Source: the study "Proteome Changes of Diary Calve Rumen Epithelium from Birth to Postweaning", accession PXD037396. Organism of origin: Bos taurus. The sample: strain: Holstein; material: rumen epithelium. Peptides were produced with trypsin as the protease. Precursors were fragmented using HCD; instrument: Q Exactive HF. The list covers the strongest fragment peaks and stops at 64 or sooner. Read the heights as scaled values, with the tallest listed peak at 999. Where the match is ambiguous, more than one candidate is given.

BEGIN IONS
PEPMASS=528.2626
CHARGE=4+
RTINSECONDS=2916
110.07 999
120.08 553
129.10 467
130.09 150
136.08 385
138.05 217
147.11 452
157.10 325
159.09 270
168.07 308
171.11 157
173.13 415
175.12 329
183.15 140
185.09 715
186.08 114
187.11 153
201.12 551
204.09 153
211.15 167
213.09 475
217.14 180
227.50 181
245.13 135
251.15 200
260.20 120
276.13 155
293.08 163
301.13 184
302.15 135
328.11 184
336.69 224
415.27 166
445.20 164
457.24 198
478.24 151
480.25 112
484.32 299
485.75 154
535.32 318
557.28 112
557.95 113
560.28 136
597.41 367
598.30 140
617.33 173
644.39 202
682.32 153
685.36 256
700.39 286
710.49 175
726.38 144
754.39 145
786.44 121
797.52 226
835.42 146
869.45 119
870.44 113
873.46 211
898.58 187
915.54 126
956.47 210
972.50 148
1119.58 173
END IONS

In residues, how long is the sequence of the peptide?
Residues: 16.

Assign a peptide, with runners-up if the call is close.
DPDIYHHLFWNHFQIK [confident, 99%]

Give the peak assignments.
147.11 y1 +K, 260.20 y2 +I, 535.32 y4 +FQ, 336.69 y5++ +H, 786.44 y6 +N, 972.50 y7 +W, 1119.58 y8 +F, 685.36 y10++ +HL, 457.24 y10+++, 835.42 y12++ +YH, 557.28 y12+++, 213.09 b2 +DP, 328.11 b3 +D, 129.10 y1-H2O, 130.09 y1-NH3, 478.24 y7-NH3++, 185.09 a2, 251.15 HL internal, 276.13 FQ internal, 301.13 YH internal, 110.07 Imm-H, 120.08 Imm-F, 136.08 Imm-Y, 159.09 Imm-W

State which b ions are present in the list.
b2 and b3.

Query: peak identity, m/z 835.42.
The ion at m/z 835.42 is y12++, corresponding to the last 12 residues (YHHLFWNHFQIK), charge 2+.

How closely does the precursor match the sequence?
Error -0.4 ppm vs. calculated m/z 528.2628.